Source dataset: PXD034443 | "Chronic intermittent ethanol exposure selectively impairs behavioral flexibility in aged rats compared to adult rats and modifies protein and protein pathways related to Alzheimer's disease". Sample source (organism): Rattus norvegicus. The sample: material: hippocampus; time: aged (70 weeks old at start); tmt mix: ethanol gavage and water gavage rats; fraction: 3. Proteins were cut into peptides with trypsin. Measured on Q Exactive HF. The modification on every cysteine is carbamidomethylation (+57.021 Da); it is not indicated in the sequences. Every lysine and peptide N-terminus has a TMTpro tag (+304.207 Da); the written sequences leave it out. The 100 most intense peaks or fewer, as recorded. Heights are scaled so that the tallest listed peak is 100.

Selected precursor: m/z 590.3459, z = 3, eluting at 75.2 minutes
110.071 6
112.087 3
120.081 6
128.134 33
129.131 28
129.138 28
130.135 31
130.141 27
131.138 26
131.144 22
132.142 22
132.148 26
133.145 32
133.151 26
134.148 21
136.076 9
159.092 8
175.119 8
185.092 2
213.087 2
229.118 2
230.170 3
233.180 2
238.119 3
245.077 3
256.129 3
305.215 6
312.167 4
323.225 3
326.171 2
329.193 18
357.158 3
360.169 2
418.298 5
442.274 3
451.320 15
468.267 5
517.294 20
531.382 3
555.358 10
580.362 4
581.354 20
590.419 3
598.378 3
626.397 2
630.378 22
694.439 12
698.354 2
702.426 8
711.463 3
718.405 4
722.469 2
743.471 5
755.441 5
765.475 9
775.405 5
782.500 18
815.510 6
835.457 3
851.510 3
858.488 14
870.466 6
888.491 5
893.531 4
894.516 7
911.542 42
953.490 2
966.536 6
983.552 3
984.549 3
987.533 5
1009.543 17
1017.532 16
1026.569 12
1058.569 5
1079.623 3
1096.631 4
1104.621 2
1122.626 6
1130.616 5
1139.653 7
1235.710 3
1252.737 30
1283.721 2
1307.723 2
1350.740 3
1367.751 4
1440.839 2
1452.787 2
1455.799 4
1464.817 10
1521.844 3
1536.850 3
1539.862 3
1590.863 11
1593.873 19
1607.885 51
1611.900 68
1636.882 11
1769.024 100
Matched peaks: 175.119 = y1 +R, 329.193 = y3 +PG, 598.378 = y5 +LR, 711.463 = y6 +L, 782.500 = y7 +A, 911.542 = y8 +E, 1026.569 = y9 +D, 1139.653 = y10 +I, 1252.737 = y11 +L, 517.294 = b2 +PD, 630.378 = b3 +L, 858.488 = b5 +ID, 987.533 = b6 +E, 1058.569 = b7 +A, 1440.839 = b10 +LLR, 312.167 = y3-NH3, 468.267 = y4-NH3, 581.354 = y5-NH3, 694.439 = y6-NH3, 765.475 = y7-NH3, 893.531 = y8-H2O, 894.516 = y8-NH3, 1009.543 = y9-NH3, 1122.626 = y10-NH3, 1235.710 = y11-NH3, 1350.740 = y12-NH3, 1769.024 = precursor, 112.087 = immonium R-NH3, 305.215 = intact tag, 128.134 = tag reporter, 129.131 = tag reporter, 129.138 = tag reporter, 130.135 = tag reporter, 130.141 = tag reporter, 131.138 = tag reporter, 131.144 = tag reporter, 132.142 = tag reporter, 132.148 = tag reporter, 133.145 = tag reporter, 133.151 = tag reporter, 134.148 = tag reporter
Plausible peptides:
1. PDLIDEALLRPGR | 0.99
Chemical formula: C72[13C]7H134N20[15N]2O23
Calculated mass: 1768.0168 Da
Precursor mass error: -0.5 ppm
Matched intensity: 65%
Cleavages seen: 9 of 12
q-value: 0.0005
Measured neutral mass: 1768.016 Da
Order not shown by the fragments: P1-D2, L9-R10, P11-G12